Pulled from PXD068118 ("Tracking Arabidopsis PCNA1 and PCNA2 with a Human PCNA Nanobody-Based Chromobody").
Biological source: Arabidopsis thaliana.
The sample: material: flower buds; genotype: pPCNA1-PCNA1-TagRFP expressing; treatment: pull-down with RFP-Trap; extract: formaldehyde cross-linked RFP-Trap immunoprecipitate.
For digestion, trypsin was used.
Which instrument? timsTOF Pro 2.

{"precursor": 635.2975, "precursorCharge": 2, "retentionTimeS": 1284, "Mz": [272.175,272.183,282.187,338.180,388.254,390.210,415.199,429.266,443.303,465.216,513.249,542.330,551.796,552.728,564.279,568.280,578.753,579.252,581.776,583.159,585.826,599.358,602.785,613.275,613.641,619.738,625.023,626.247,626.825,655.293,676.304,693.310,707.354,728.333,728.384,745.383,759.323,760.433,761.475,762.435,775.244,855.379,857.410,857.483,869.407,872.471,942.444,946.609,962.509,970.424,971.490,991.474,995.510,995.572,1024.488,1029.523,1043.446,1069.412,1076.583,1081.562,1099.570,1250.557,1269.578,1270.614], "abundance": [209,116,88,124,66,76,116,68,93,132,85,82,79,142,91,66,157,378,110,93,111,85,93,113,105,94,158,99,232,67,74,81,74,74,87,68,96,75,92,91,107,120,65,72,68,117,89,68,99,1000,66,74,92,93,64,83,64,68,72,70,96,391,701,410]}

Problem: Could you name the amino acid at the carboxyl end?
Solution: It is arginine (R).

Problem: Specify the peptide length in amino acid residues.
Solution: 11 residues long.

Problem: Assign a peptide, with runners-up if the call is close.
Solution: {"LWN(deam)GAYSSSQR": "95%"}

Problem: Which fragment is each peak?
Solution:
m/z 970.424: y9
m/z 272.175: a2
m/z 578.753: y10++
m/z 415.199: b3
m/z 564.279: y5
m/z 390.210: y3

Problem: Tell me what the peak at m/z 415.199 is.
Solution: m/z 415.199 is b3: the first 3 residues (LWN), charge 1+.